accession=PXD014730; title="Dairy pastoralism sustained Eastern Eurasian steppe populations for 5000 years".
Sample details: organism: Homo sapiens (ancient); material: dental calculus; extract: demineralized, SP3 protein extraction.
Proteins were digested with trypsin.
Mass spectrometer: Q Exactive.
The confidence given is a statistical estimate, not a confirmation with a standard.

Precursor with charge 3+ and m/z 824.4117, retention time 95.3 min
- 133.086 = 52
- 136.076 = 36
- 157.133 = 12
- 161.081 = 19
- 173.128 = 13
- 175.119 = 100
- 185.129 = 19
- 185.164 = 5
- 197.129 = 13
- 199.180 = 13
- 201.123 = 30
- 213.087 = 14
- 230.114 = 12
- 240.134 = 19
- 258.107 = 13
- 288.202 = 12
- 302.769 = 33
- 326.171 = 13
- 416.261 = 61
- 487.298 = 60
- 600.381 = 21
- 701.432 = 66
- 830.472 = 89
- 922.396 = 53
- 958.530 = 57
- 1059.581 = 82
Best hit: FLM(ox)QQEEIETFTQETLAGALR, probability 0.99
Modifications: oxidation on M3; Elemental formula: C108H171N27O37S; Calculated mass: 2470.2050 Da; Error: +3.3 ppm; Backbone bonds with an ion: 10 of 20; Residues the ladder does not order: F1-E7, I8-F11, G18-A19
Fragment assignments:
- 133.086 = 52 "?"
- 136.076 = 36 "?"
- 157.133 = 12 "LA-28 internal"
- 161.081 = 19 "?"
- 173.128 = 13 "?"
- 175.119 = 100 "y1"
- 185.129 = 19 "LA internal"
- 185.164 = 5 "?"
- 197.129 = 13 "?"
- 199.180 = 13 "?"
- 201.123 = 30 "?"
- 213.087 = 14 "?"
- 230.114 = 12 "TQ internal"
- 240.134 = 19 "?"
- 258.107 = 13 "QE internal"
- 288.202 = 12 "y2"
- 302.769 = 33 "?"
- 326.171 = 13 "?"
- 416.261 = 61 "y4"
- 487.298 = 60 "y5"
- 600.381 = 21 "y6"
- 701.432 = 66 "y7"
- 830.472 = 89 "y8"
- 922.396 = 53 "b7"
- 958.530 = 57 "y9"
- 1059.581 = 82 "y10"